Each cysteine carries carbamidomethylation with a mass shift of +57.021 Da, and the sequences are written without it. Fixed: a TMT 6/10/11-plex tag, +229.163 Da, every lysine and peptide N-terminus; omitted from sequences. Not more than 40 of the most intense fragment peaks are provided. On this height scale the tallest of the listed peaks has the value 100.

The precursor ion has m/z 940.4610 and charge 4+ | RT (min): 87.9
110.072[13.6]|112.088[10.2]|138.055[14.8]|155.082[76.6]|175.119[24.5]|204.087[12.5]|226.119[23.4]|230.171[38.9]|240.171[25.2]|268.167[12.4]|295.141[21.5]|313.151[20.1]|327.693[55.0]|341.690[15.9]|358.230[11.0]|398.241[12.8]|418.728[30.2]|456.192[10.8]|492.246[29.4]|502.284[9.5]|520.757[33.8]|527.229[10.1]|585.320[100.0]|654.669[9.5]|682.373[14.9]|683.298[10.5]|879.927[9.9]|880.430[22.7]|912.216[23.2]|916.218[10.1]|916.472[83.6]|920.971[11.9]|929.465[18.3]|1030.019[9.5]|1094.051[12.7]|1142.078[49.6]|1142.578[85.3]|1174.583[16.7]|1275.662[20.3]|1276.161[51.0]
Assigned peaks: y1 = 175.119, y12 = 1174.583, y19^2 = 879.927, y20^2 = 929.465, y25^2 = 1142.078, y28^2 = 1275.662, b1 = 358.230, b3 = 502.284, b4 = 683.298, b4-98 = 585.320, b5-98 = 682.373, int. GAP = 226.119, int. PGI = 268.167, int. PGAS = 313.151, int. PPGM[Oxidation]G = 456.192, int. PPGM[Oxidation]GA = 527.229, immonium R-17 = 112.088, tag ion = 230.171, y25^2 isotope = 1142.578, y28^2 isotope = 1276.161
Putative peptide: QSGT[Phospho]PPGM[Oxidation]GAPGIPGASIVGGAGGREPSTTSGGGQLNR
Estimated confidence: 90%
Elemental formula: C149[13C]4H254N48[15N]O57PS | Calculated monoisotopic mass: 3757.8046 Da | Mass error: +2.7 ppm | Bonds covered: 9 of 37 | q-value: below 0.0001 | Protein's organism: Mus musculus

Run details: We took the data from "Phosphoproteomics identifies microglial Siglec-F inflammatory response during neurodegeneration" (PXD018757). Sampled organism(s): Mus musculus. The peptides result from digestion with trypsin. Fragmentation technique: HCD.